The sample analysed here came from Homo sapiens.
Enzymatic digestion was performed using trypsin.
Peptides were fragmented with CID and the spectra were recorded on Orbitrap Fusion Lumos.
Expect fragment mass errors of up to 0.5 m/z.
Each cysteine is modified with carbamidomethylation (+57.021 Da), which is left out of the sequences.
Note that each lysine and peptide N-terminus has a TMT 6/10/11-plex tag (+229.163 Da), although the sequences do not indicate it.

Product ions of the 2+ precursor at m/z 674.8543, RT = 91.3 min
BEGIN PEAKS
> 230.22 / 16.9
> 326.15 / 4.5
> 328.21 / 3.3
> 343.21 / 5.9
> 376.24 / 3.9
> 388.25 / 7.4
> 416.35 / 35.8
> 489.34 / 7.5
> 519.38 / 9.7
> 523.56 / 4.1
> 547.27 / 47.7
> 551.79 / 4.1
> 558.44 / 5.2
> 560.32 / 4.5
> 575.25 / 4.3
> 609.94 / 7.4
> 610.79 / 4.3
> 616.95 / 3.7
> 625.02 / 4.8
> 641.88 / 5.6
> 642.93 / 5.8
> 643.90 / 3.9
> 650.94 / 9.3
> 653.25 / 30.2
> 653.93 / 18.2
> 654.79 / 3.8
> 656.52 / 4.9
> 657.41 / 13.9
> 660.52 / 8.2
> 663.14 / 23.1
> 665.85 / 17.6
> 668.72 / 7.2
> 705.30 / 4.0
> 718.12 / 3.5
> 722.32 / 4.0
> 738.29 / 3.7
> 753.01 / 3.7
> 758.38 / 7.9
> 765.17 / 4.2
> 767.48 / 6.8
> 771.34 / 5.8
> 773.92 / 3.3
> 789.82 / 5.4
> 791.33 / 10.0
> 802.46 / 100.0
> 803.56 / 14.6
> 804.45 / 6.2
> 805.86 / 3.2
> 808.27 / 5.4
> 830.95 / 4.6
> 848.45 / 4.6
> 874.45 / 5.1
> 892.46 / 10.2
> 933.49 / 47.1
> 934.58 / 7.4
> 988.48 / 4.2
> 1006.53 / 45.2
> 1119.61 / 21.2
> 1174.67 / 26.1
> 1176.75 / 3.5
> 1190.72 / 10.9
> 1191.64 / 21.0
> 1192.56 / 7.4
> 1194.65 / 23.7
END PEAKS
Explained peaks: 343.21 -> y3, 558.44 -> y5, 705.30 -> y6, 802.46 -> y7, 933.49 -> y8, 416.35 -> b1, 547.27 -> b2, 791.33 -> b4, 892.46 -> b5, 1006.53 -> b6, 1174.67 -> b8, 326.15 -> y3-17, 874.45 -> b5-18, 988.48 -> b6-18, 388.25 -> a1, 519.38 -> a2, 665.85 -> parent-18^2, 803.56 -> y7 iso1, 934.58 -> y8 iso1
Suggested sequence: WMPFTNPAR - high, 99%
PTMs: only the fixed ones; Chemical formula: C60[13C]4H94N15[15N]O14S; Error: -1.5 ppm; Bonds covered: 7 of 8; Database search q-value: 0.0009; From protein: DNA methyltransferase 1-associated protein 1 (DMAP1, Q9NPF5); Measured neutral mass: 1347.694 Da; Residues the ladder does not order: P7-A8